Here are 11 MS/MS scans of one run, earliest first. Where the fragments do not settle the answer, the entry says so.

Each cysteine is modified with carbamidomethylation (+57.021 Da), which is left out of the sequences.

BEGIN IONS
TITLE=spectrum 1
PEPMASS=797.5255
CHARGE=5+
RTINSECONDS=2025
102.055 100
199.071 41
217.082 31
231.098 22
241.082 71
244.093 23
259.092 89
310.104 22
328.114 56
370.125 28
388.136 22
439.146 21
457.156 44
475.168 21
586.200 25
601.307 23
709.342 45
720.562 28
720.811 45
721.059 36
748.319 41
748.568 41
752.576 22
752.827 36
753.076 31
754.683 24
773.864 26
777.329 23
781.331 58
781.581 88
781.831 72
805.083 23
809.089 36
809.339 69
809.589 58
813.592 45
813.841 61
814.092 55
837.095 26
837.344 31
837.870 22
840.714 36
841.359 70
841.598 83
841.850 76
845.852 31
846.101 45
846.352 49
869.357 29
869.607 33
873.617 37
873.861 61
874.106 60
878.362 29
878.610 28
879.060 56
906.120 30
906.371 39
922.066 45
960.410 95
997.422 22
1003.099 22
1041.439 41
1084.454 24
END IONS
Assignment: ESEEEEEDQDEDEEQDKESQESEGSESQREPRR
Chance of being right: 0.90
Calculated monoisotopic mass: 3982.5816 Da; Precursor neutral mass: 3982.591 Da
Ions assigned:
* 102.055 = a1+
* 199.071 = b2-H2O+
* 217.082 = b2+
* 328.114 = b3-H2O+
* 370.125 = EEE-H2O internal
* 388.136 = EEE internal
* 457.156 = b4-H2O+
* 475.168 = b4+
* 586.200 = b5-H2O+
* 601.307 = y10++
* 709.342 = y12++
* 754.683 = y19+++
* 773.864 = y13++
* 840.714 = y21+++
* 879.060 = y22+++
* 922.066 = y23+++
* 960.410 = y24+++
* 1003.099 = y25+++
* 1041.439 = y26+++
* 1084.454 = y27+++

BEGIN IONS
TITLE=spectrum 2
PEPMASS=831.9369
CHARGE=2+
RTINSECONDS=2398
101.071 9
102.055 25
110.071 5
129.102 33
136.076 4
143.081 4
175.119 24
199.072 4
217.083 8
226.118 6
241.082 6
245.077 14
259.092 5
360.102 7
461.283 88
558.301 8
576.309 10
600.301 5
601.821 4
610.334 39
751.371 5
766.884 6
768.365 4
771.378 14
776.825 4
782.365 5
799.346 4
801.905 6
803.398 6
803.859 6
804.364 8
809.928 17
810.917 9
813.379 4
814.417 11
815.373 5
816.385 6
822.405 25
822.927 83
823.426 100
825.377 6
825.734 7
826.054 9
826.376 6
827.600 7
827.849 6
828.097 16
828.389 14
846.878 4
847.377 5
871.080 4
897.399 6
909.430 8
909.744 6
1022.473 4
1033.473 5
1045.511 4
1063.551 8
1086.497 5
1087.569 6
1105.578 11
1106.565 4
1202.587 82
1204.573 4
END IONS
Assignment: INTDRGVMLSDGKTR
Chance of being right: 0.90
Calculated monoisotopic mass: 1661.8519 Da; Precursor neutral mass: 1661.859 Da
Ions assigned:
* 175.119 = y1+
* 199.072 = TD-H2O internal
* 217.083 = TD internal
* 461.283 = y4+
* 558.301 = y5-H2O+
* 576.309 = y5+
* 600.301 = b5+
* 601.821 = y11-NH3++
* 610.334 = y11++
* 766.884 = y14-NH3++
* 822.927 = precursor-H2O++
* 823.426 = precursor-NH3++
* 1063.551 = y10+
* 1087.569 = b10+
* 1202.587 = b11+

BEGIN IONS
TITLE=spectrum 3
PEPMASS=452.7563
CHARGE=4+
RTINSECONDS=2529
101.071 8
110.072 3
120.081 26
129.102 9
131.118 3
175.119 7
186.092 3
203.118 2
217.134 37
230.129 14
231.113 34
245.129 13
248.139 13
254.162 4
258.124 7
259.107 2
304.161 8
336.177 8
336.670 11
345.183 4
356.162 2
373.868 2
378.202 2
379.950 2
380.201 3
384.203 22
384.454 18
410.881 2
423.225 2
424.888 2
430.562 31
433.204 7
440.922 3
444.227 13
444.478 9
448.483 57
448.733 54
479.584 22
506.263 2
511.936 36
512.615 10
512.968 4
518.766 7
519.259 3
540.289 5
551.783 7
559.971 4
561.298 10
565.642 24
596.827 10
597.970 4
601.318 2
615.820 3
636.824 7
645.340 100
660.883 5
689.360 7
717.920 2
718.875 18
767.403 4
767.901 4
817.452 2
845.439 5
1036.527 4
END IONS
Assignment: EFVGKQKVFELKEAR
Chance of being right: 0.90
Calculated monoisotopic mass: 1806.9992 Da; Precursor neutral mass: 1806.996 Da
Ions assigned:
* 101.071 = imm(Q)
* 120.081 = imm(F)
* 175.119 = y1+
* 259.107 = b2-H2O+
* 336.177 = b6-H2O++
* 336.670 = b6-NH3++
* 345.183 = b6++
* 433.204 = b4+
* 561.298 = b5+
* 596.827 = b10++
* 689.360 = b6+
* 817.452 = b7+

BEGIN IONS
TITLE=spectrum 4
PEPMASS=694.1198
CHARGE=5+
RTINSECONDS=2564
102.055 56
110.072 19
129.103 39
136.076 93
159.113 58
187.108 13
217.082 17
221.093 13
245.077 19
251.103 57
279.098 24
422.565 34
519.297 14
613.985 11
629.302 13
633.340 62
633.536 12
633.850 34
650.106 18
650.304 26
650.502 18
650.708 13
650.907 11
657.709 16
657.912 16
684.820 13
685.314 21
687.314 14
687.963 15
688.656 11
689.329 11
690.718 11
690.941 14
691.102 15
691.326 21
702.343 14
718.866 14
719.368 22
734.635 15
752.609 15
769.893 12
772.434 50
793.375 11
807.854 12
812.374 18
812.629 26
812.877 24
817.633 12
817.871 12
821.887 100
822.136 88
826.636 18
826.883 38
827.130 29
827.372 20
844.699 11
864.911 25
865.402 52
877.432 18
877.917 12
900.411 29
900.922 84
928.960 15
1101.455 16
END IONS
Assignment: YGPGYHDTDYGHGHGVGGTTGDPMHKPATAGTRV
Chance of being right: 0.60
Lower-ranked matches: other [0.40]
Precursor neutral mass: 3465.563 Da
Ions assigned:
* 110.072 = imm(H)
* 136.076 = imm(Y)
* 221.093 = b2+
* 422.565 = y12+++
* 519.297 = y10++
* 633.340 = y12++
* 650.106 = y32^5
* 650.304 = y32^5 iso1
* 650.502 = y32^5 iso2
* 650.708 = y32^5 iso3
* 690.718 = precursor-NH3^5
* 719.368 = y14++
* 734.635 = b22+++
* 769.893 = y15++
* 772.434 = y8+
* 877.432 = y18++
* 1101.455 = b22++

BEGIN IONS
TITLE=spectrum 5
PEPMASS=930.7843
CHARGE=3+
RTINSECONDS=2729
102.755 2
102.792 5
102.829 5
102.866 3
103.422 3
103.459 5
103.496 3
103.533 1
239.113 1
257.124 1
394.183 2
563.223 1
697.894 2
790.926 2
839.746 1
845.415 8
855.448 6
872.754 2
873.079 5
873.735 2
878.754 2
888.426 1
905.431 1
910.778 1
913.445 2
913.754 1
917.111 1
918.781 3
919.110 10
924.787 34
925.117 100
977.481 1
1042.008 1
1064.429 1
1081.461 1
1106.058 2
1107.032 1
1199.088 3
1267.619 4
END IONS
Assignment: QQHGEKEEDEGEQPRPFPFPRPR
Chance of being right: 0.90
Calculated monoisotopic mass: 2789.3270 Da; Precursor neutral mass: 2789.331 Da
Ions assigned:
* 239.113 = b2-H2O+
* 257.124 = b2+
* 394.183 = b3+
* 563.223 = b5-NH3+
* 697.894 = y11++
* 790.926 = y13++
* 845.415 = y21+++
* 855.448 = y14++
* 924.787 = precursor-H2O+++
* 925.117 = precursor-NH3+++
* 977.481 = y16++
* 1042.008 = y17++
* 1064.429 = b9-NH3+
* 1081.461 = b9+
* 1106.058 = y18++
* 1199.088 = y20++
* 1267.619 = y21++

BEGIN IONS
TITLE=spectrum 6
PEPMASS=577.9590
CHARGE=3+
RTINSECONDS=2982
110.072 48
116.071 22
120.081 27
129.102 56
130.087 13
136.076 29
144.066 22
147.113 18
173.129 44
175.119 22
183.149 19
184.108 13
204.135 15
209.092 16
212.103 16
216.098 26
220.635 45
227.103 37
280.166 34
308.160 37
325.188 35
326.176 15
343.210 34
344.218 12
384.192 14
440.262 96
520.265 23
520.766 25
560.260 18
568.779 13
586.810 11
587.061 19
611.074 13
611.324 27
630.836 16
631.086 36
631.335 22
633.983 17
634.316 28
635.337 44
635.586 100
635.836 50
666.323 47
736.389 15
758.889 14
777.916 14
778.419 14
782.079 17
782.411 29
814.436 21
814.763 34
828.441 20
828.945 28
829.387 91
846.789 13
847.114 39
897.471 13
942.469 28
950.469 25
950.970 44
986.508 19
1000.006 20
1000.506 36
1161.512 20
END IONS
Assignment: TNVKKPDTDFEFYK
Chance of being right: 0.60
Lower-ranked matches: other [0.40]
Precursor neutral mass: 1730.855 Da
Ions assigned:
* 120.081 = imm(F)
* 129.102 = y1-H2O+
* 130.087 = y1-NH3+
* 136.076 = imm(Y)
* 147.113 = y1+
* 216.098 = b2+
* 758.889 = y12++
* 1161.512 = y9+
Likely also present: NPIYSNNFGK/2 at m/z 577.29, with y2+ 204.135, b2+ 212.103, b3+ 325.188, y6+ 666.323, y7+ 829.387, y8+ 942.469

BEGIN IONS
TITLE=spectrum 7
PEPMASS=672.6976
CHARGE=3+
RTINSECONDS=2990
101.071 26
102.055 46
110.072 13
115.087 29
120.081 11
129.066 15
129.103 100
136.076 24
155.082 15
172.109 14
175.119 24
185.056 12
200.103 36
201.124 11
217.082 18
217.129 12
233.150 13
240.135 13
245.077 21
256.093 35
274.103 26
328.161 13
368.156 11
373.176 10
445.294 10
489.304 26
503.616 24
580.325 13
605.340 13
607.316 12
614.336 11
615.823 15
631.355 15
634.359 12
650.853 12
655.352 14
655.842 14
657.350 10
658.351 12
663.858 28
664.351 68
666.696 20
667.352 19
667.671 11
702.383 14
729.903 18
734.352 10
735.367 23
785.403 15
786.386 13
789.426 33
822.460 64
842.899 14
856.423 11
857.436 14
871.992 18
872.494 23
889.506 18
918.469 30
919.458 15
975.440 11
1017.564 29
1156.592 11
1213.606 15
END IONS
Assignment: DSAVGKLGELKESAADAAKR
Chance of being right: 0.99
Calculated monoisotopic mass: 2015.0647 Da; Precursor neutral mass: 2015.071 Da
Ions assigned:
* 102.055 = imm(E)
* 175.119 = y1+
* 185.056 = b2-H2O+
* 256.093 = b3-H2O+
* 274.103 = b3+
* 373.176 = b4+
* 445.294 = y4+
* 580.325 = y11++
* 605.340 = y18+++
* 614.336 = b12++
* 631.355 = y6+
* 634.359 = y19+++
* 664.351 = y13-H2O++
* 666.696 = precursor-H2O+++
* 702.383 = y7+
* 729.903 = y14++
* 789.426 = y8+
* 822.460 = y16++
* 857.436 = b9+
* 871.992 = y17++
* 872.494 = y17++ iso1
* 918.469 = y9+

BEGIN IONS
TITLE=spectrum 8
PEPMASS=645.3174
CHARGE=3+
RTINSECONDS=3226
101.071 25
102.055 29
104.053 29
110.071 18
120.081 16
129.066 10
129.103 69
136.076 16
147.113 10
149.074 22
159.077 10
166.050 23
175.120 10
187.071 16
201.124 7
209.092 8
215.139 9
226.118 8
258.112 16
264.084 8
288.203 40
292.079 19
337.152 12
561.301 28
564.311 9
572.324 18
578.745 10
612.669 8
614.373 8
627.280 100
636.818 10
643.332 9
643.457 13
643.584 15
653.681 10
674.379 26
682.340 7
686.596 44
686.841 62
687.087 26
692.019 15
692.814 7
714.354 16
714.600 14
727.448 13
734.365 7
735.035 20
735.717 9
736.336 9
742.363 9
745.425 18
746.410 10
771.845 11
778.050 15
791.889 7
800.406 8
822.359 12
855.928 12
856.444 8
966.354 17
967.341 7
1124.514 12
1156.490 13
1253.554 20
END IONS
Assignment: DAALM(ox)QATENQALGQTQK
Chance of being right: 0.90
Calculated monoisotopic mass: 1932.9211 Da; Precursor neutral mass: 1932.930 Da
Ions assigned:
* 101.071 = imm(Q)
* 102.055 = imm(E)
* 104.053 = imm(M)
* 129.103 = y1-H2O+
* 147.113 = y1+
* 159.077 = a2+
* 187.071 = b2+
* 258.112 = b3+
* 561.301 = y5+
* 674.379 = y6+
* 745.425 = y7+
* 856.444 = y8-NH3+

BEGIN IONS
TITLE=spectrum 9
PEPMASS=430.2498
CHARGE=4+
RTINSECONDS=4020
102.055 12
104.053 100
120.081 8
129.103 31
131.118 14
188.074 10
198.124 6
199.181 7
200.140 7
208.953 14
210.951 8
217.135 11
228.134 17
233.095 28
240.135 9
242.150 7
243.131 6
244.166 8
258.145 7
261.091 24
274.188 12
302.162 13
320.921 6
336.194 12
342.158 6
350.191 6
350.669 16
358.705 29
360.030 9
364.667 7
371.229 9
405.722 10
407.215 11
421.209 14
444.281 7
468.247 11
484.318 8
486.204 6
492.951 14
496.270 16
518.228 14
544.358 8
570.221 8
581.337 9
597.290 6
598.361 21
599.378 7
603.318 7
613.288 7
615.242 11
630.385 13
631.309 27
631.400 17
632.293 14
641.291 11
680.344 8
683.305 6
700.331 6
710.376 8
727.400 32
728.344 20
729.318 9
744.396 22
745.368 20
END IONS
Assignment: IQPFKLPTLGPHDVR
Chance of being right: 0.90
Calculated monoisotopic mass: 1716.9675 Da; Precursor neutral mass: 1716.970 Da
Ions assigned:
* 120.081 = imm(F)
* 242.150 = b2+
* 274.188 = y2+
* 492.951 = y13+++
* 496.270 = y9++
* 680.344 = y6+

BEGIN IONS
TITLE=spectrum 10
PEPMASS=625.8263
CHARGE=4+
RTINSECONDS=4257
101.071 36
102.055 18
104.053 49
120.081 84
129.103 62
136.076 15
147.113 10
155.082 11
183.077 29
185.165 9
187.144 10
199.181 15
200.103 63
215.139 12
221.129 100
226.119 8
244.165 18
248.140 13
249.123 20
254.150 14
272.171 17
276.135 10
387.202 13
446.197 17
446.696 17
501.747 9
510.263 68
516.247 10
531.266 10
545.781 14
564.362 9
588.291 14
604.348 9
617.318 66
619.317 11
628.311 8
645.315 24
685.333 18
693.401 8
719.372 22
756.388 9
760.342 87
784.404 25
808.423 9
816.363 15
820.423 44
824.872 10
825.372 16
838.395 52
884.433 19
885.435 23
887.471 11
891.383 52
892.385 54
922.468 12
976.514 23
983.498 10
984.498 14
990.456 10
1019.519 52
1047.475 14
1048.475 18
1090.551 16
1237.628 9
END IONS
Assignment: TFQSTADKGLTIFAPNDEAFKAK
Chance of being right: 0.90
Calculated monoisotopic mass: 2499.2646 Da; Precursor neutral mass: 2499.276 Da
Ions assigned:
* 101.071 = imm(Q)
* 102.055 = imm(E)
* 120.081 = imm(F)
* 129.103 = y1-H2O+
* 147.113 = y1+
* 221.129 = a2+
* 249.123 = b2+
* 501.747 = y9-NH3++
* 510.263 = y9++
* 545.781 = y10++
* 619.317 = y11++
* 693.401 = y6+
* 808.423 = y7+
* 922.468 = y8+
* 1019.519 = y9+
* 1090.551 = y10+
* 1237.628 = y11+

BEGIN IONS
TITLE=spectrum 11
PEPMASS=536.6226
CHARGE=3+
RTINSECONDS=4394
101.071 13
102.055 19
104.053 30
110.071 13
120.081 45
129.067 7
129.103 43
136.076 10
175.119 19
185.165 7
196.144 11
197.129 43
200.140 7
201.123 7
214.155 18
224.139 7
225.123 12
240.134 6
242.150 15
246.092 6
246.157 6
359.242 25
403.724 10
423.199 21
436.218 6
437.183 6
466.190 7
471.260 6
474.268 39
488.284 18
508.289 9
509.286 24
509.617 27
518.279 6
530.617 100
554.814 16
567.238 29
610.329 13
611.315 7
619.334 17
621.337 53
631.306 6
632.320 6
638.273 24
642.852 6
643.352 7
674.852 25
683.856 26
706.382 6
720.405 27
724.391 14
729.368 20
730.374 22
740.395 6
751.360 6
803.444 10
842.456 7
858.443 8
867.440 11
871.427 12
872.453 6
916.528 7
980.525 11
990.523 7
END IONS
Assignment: QLEEKLM(ox)VFDLAR
Chance of being right: 0.99
Calculated monoisotopic mass: 1606.8389 Da; Precursor neutral mass: 1606.846 Da
Ions assigned:
* 101.071 = a1+
* 102.055 = imm(E)
* 104.053 = imm(M)
* 120.081 = imm(F)
* 175.119 = y1+
* 214.155 = a2+
* 224.139 = b2-H2O+
* 225.123 = b2-NH3+
* 242.150 = b2+
* 246.157 = y2+
* 359.242 = y3+
* 436.218 = b7-NH3++
* 474.268 = y4+
* 530.617 = precursor-H2O+++
* 554.814 = y9++
* 619.334 = y10++
* 621.337 = y5+
* 674.852 = y11-H2O++
* 683.856 = y11++
* 720.405 = y6+
* 724.391 = b6-NH3+
* 740.395 = y12++
* 803.444 = y7-CH4SO+
* 867.440 = y7+
* 871.427 = b7-NH3+
* 916.528 = y8-CH4SO+
* 980.525 = y8+
Likely also present: MEKELINLATMCR/3 at m/z 536.94, with y3+ 466.190, y4+ 567.238, y5+ 638.273, y6+ 751.360, b7+ 858.443

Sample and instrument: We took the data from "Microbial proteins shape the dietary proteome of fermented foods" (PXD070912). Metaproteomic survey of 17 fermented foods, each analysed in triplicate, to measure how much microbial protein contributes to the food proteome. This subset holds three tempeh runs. Sample details: material: tempeh; extract: SDS lysate, S-Trap tryptic peptides. The digest was prepared with trypsin. Precursors were fragmented using HCD; instrument: Orbitrap Exploris 480.